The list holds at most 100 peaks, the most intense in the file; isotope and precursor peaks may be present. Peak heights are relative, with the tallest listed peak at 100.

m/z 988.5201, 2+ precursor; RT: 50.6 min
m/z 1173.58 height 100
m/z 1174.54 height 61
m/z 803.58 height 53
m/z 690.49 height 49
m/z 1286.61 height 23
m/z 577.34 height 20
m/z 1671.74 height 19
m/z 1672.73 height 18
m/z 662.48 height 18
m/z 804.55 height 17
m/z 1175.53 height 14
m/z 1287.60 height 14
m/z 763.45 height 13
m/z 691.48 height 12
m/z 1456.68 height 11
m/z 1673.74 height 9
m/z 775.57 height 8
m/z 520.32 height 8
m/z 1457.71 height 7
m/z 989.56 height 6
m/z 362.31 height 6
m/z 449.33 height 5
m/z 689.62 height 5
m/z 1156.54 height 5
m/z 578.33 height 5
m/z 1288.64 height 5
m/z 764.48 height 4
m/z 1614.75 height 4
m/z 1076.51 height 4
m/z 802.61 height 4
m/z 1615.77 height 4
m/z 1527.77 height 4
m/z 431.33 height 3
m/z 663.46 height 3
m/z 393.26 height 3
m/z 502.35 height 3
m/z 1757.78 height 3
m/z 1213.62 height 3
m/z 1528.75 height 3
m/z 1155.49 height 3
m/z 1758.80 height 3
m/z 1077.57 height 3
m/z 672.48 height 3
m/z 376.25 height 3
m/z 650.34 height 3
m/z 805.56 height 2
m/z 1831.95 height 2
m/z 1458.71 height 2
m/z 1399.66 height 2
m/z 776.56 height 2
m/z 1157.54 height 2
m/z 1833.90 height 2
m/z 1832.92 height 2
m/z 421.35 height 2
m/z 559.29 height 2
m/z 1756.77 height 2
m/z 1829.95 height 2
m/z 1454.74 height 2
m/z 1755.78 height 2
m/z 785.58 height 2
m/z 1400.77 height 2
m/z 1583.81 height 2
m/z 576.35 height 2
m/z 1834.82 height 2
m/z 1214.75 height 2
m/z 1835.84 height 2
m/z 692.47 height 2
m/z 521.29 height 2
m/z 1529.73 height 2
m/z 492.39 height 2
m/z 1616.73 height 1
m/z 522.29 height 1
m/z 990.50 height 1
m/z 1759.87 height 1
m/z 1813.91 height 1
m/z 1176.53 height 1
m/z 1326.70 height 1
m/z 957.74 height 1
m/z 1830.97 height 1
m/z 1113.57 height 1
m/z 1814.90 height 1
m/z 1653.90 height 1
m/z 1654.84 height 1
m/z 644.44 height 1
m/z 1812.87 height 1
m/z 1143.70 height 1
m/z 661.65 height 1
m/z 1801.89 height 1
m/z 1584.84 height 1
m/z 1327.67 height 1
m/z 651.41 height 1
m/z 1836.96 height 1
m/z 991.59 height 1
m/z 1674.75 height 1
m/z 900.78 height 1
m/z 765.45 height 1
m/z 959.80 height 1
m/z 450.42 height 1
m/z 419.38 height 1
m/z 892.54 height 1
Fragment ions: 393.26 y2, 650.34 y4, 763.45 y5, 1076.51 y8, 1173.58 y9, 1286.61 y10, 1399.66 y11, 1456.68 y12, 1527.77 y13, 1614.75 y14, 362.31 b1, 449.33 b2, 520.32 b3, 577.34 b4, 690.49 b5, 803.58 b6, 1213.62 b10, 376.25 y2-NH3, 1156.54 y9-NH3, 431.33 b2-H2O, 502.35 b3-H2O, 672.48 b5-H2O, 662.48 a5, 775.57 a6, 450.42 b2 isotope, 521.29 b3 isotope, 578.33 b4 isotope, 651.41 y4 isotope, 691.48 b5 isotope, 804.55 b6 isotope, 1077.57 y8 isotope, 1157.54 y9-NH3 isotope, 1174.54 y9 isotope, 1214.75 b10 isotope, 1287.60 y10 isotope, 1400.77 y11 isotope, 1457.71 y12 isotope, 1528.75 y13 isotope, 1615.77 y14 isotope
Potential peptides:
* (+304.21)-GSAGLLPSPELQEW(+31.99)R, 0.90
Modified residues: an iTRAQ 8-plex tag on the N-terminus and dioxidation on W14
Formula: C80[13C]7H138N23[15N]O28
Monoisotopic mass: 1975.0318 Da
Mass error: -3.1 ppm
Precursor neutral mass: 1975.026 Da

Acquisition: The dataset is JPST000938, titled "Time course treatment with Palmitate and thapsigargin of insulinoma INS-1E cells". The biological material was derived from Rattus rattus. The sample: material: INS-1E insulinoma cells; strain: INS-1E. Proteolysis: trypsin. For these measurements the instrument was LTQ Orbitrap Velos and fragmentation was done by CID. The fragment scans are low resolution (about ±0.5 m/z).